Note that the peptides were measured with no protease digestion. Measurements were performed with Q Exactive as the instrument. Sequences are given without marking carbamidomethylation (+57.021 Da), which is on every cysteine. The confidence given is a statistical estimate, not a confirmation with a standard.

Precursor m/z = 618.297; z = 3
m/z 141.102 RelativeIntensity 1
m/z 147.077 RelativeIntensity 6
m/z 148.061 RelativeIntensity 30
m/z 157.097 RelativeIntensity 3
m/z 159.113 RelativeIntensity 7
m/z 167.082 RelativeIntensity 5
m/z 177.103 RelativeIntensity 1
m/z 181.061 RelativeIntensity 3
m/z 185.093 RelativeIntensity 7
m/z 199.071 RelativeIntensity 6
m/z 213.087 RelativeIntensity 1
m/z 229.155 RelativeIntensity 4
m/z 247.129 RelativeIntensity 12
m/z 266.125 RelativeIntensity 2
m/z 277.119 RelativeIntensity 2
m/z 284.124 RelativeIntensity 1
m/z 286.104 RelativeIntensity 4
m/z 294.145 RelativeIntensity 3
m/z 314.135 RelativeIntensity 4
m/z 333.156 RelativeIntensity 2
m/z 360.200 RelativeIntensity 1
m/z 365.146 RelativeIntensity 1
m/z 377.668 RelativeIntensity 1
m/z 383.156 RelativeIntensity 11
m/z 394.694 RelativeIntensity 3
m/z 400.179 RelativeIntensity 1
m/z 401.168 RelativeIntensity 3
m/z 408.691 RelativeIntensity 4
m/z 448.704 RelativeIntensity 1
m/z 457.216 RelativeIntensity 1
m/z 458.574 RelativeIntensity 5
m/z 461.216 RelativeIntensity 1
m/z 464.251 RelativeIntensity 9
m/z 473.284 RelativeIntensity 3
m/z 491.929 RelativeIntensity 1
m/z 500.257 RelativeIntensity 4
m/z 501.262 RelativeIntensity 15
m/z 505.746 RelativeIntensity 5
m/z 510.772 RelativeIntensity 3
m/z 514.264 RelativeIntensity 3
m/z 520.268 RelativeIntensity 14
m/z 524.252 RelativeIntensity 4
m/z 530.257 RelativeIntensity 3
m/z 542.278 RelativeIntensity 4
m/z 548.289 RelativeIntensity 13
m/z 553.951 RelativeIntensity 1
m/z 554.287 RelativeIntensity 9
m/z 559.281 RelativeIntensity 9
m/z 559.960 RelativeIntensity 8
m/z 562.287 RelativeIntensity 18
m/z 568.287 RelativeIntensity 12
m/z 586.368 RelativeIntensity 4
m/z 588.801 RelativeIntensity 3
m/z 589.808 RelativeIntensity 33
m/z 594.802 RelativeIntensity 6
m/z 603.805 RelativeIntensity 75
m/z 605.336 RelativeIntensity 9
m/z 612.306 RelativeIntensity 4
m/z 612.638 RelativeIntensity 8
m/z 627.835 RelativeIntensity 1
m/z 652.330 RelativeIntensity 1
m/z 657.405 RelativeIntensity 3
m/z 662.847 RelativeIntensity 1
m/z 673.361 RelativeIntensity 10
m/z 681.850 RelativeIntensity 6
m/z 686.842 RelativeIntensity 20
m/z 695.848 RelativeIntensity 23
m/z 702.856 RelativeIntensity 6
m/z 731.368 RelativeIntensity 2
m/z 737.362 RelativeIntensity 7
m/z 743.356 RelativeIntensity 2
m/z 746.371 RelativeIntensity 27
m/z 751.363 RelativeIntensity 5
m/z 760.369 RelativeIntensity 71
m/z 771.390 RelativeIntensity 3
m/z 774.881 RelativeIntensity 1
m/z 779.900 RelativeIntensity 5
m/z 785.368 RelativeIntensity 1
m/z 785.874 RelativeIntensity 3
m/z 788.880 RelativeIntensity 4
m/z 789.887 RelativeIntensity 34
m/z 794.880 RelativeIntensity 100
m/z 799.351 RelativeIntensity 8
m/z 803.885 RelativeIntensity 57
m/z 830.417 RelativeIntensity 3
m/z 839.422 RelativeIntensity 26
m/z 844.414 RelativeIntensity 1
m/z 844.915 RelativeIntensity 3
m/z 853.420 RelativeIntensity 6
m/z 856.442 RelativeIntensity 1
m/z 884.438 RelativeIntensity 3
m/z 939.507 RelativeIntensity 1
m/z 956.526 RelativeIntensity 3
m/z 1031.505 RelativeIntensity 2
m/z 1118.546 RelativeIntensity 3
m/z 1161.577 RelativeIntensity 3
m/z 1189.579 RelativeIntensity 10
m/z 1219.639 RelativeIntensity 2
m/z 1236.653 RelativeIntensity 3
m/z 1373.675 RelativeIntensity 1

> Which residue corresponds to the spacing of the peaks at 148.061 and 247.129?
The distance between the peaks is 99.068, which fits the residue mass of valine (V), 99.068.

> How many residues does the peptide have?
The peptide has 16 residues.

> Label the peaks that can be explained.
148.061: y1; 157.097: int PS-CO; 167.082: int PS-H2O; 185.093: int PS; 247.129: y2; 314.135: int PSE; 401.168: int PSES; 542.278: b4; 559.281: b9-H2O++; 568.287: b9++; 594.802: b10-H2O++; 603.805: b10++; 652.330: b11++; 686.842: b12-H2O++; 695.848: b12++; 751.363: b13-H2O++; 760.369: b13++; 785.368: b6-NH3; 794.880: b14-H2O++; 803.885: b14++; 844.414: b15-H2O++; 853.420: b15++; 884.438: b7-NH3; 1031.505: b8-NH3; 1118.546: b9-NH3; 1189.579: b10-NH3

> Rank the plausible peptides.
1. DRNRPYVFSAPSESVE 99%

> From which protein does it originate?
Paired-Ig-like receptor A2 (Pira2, F8VQ94, Mus musculus), residues 201 to 216.

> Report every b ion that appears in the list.
b4, b9, b10, b11, b12, b13, b14 and b15.